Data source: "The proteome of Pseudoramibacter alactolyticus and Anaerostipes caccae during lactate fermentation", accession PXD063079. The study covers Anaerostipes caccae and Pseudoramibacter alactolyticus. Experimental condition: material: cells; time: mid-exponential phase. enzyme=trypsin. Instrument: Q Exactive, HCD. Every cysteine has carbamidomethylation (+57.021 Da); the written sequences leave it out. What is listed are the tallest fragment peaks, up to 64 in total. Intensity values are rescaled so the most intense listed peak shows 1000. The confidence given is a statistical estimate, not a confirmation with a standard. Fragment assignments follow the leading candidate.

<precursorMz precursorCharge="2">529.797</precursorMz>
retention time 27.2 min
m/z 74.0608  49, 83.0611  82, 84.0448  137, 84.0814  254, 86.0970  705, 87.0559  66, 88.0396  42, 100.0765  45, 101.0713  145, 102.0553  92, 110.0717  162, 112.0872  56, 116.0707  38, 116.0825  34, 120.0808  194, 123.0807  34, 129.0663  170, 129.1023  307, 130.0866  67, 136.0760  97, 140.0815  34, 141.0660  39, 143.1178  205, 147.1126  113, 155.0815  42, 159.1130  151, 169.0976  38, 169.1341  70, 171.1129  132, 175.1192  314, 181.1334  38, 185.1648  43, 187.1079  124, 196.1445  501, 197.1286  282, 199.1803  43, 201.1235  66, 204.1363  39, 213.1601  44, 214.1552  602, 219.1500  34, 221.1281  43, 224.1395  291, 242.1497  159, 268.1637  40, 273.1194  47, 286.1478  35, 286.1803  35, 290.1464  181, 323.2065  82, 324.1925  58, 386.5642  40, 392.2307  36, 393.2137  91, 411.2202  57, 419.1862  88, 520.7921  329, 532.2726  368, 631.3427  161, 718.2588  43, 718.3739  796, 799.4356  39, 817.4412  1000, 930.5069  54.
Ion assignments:
y1 +R: 175.1192
y2 +D: 290.1464
y3 +E: 419.1862
y4 +L: 532.2726
y5 +V: 631.3427
y6 +S: 718.3739
y7 +V: 817.4412
b2 +QI: 242.1497
y2-NH3: 273.1194
y7-H2O: 799.4356
b2-H2O: 224.1395
b3-H2O: 323.2065
b3-NH3: 324.1925
b4-NH3: 411.2202
a1: 101.0713
a2: 214.1552
precursor-H2O++: 520.7921
internal-VS-CO: 159.1130
internal-VS-H2O: 169.0976
internal-IV-CO: 185.1648
internal-VS: 187.1079
internal-IV: 213.1601
immonium E-H2O: 84.0448
immonium L/I: 86.0970
immonium D: 88.0396
immonium E: 102.0553
immonium R-NH3: 112.0872
Rank 1: QIVSVLEDR
How sure: 0.99
PTMs: none | Molecular formula: C45H79N13O16 | Protein: Shikimate kinase (aroK, B0MDT6) | Protein positions: 17-25 | Organism: Anaerostipes caccae | Observed mass: 1057.579 Da